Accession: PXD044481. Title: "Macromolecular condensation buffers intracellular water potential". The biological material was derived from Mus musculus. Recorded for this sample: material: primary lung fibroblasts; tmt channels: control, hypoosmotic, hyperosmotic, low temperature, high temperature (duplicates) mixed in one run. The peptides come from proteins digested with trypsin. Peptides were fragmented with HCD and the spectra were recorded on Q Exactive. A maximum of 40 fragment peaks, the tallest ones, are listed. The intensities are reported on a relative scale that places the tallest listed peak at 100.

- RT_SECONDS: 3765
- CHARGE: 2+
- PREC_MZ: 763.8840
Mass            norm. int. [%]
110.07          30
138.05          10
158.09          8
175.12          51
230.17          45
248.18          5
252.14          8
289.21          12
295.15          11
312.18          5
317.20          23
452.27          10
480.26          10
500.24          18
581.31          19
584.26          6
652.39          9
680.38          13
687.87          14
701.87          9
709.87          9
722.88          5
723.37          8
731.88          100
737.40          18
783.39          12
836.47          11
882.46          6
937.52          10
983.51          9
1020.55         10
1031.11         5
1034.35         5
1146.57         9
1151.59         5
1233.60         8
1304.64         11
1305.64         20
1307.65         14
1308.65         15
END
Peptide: [TMT6plex]-SYTVGVTM[Oxidation]MHR
Est. probability: 0.65
Close rivals: [TMT6plex]-SYTVGVTMM[Oxidation]HR (0.30)
The fragments leave the site open.
Protein: Serpin H1 (Serpinh1, P19324)
Protein positions: 228-238
Species: Mus musculus
Fragment annotation for the first candidate: 110.07 -> imm. H | 158.09 -> y1-NH3 | 175.12 -> y1 | 230.17 -> whole tag | 289.21 -> a1 | 295.15 -> y2-NH3 | 312.18 -> y2 | 317.20 -> b1 | 452.27 -> a2 | 480.26 -> b2 | 581.31 -> b3 | 652.39 -> a4 | 680.38 -> b4 | 731.88 -> parent-CH4SO²⁺ | 737.40 -> b5 | 783.39 -> y7-CH4SO | 836.47 -> b6 | 882.46 -> y8-CH4SO | 937.52 -> b7 | 983.51 -> y9-CH4SO | 1020.55 -> b8-CH4SO | 1146.57 -> y10-CH4SO | 1151.59 -> b9-CH4SO